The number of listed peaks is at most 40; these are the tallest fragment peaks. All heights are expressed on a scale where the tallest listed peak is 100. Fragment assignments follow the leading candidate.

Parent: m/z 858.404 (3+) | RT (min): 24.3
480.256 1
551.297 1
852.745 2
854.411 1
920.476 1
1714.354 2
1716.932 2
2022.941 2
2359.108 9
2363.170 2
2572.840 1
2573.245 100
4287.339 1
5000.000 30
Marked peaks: 920.476 = y10; 2022.941 = y21; 2359.108 = y24; 480.256 = b4; 551.297 = b5; 852.745 = prec-NH3^3+; 2573.245 = prec
Rank 1: TLHQAGC(cam)AGVAC(cam)KGNQGFGAAEAAAR, probability 60%
Measured neutral mass: 2572.190 Da

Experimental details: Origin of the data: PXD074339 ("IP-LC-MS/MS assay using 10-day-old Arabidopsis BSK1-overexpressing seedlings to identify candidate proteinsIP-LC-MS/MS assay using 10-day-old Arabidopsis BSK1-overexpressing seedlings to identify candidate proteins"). organism=Arabidopsis thaliana. The protease used was trypsin. MS/MS on timsTOF Pro, fragmentation by CID.